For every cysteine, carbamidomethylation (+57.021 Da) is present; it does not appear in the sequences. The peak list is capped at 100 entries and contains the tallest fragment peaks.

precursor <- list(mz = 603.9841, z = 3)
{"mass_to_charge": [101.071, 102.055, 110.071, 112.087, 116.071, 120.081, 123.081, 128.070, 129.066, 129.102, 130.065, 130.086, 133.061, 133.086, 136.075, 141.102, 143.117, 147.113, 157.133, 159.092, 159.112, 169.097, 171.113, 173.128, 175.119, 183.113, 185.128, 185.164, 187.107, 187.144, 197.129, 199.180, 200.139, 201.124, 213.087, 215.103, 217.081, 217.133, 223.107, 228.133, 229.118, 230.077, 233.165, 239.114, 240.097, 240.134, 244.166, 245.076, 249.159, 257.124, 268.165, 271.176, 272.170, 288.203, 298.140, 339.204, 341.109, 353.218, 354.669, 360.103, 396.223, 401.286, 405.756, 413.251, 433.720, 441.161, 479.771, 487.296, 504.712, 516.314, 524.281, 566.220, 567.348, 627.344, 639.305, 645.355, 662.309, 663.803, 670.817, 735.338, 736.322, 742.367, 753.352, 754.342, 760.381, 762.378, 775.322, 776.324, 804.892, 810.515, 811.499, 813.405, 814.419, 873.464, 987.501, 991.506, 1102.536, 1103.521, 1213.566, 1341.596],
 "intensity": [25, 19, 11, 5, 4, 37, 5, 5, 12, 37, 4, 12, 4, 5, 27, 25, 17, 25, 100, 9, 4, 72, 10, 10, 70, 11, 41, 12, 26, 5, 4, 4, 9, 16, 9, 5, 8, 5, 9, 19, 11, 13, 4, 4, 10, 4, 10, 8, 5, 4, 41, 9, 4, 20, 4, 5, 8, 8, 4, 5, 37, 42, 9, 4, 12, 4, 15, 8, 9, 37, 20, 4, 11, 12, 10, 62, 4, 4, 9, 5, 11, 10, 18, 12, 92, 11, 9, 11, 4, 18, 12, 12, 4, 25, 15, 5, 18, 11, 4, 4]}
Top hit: ALPAVQQN[Deamidated]NLDEDLIR
Reliability: 0.90
Runners-up: ALPAVQQNN[Deamidated]LDEDLIR (confidence 0.10)
Localization is not certain.
Theoretical neutral mass: 1808.9268 Da
Precursor error: +2.0 ppm
Cleavages seen: 11 of 15
Protein: Ubiquitin-like modifier-activating enzyme 1 (UBA1, P22314)
Position in protein: 369-384
Protein's organism: Homo sapiens
Order not fixed by the main ion series: A1-L2, P3-A4, V5-Q7
Ion assignments, taking the likeliest candidate:
imm(Q): 101.071
imm(E): 102.055
imm(R-17): 112.087
a2: 157.133
y1: 175.119
b2: 185.128
internal PAV: 268.165
y2-17: 271.176
y2: 288.203
b4: 353.218
internal DED: 360.103
internal PAVQ: 396.223
y3: 401.286
y4: 516.314
internal PAVQQ: 524.281
y5-18: 627.344
internal PAVQQN[Deamidated]: 639.305
y5: 645.355
y6-18: 742.367
y6: 760.381
y14-17^2: 804.892
y14^2: 813.405
y7: 873.464
y8: 987.501
y9: 1102.536
y10-17: 1213.566

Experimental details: The sample is from Homo sapiens. Experimental condition: strain: primary erythroid progenitor (CFU-E) cells; material: whole cell lysate; clinical group: healthy donor; treatment: unstimulated, growth factor deprived; method: label-free LC-MS/MS, Q Exactive. Protein digestion was performed with trypsin. Peptides were fragmented with HCD.